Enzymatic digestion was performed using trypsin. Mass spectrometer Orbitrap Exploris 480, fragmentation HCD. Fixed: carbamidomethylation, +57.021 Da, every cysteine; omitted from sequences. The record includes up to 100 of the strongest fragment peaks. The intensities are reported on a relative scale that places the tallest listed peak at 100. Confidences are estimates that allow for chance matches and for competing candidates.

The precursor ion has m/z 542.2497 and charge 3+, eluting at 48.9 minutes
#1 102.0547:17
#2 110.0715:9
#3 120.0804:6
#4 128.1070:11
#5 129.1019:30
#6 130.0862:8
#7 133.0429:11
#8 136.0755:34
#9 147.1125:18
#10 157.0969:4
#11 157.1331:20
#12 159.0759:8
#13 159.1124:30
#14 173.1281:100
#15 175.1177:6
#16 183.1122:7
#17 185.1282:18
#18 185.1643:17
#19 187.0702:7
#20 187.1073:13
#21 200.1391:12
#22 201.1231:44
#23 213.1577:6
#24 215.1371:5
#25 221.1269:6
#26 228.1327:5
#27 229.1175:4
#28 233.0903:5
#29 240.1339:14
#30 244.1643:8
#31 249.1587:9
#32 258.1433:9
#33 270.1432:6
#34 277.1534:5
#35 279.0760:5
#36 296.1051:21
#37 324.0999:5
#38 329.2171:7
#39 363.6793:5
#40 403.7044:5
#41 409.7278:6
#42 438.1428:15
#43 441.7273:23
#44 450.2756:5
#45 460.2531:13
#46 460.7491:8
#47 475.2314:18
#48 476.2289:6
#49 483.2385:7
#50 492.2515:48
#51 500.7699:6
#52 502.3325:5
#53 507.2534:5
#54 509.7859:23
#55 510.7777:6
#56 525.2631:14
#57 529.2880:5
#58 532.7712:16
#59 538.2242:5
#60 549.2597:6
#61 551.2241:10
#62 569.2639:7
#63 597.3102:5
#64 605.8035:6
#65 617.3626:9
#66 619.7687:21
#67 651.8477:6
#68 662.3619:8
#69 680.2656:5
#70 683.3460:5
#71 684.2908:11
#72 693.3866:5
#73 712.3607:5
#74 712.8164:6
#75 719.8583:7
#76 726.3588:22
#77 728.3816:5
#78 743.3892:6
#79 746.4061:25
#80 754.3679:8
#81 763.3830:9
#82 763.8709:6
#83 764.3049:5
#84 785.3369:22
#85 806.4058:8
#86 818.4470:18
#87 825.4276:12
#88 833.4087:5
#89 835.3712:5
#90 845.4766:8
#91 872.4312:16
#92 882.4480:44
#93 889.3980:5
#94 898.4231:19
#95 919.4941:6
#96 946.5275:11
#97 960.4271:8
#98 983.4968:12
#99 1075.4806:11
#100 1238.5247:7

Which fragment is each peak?
- imm. H, 110.0715
- y1-H2O+, 129.1019
- y1-NH3+, 130.0862
- imm. C(cam), 133.0429
- imm. Y, 136.0755
- y1+, 147.1125
- a2+, 173.1281
- b2-H2O+, 183.1122
- b2+, 201.1231
- b3-H2O+, 270.1432
- y4+, 475.2314
- y10++, 619.7687
- y12++, 712.8164
- y7+, 889.3980
- y8+, 960.4271
- y10+, 1238.5247

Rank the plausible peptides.
SLSVYDANYHPACK
Assignment confidence: high
Looks chimeric with: CYNIETVEDQKVK, charge 3, m/z 542.60; its peaks: b2+ 324.0999, b3+ 438.1428, y4+ 502.3325, b4+ 551.2241, y5+ 617.3626, b5+ 680.2656, y6+ 746.4061, y7+ 845.4766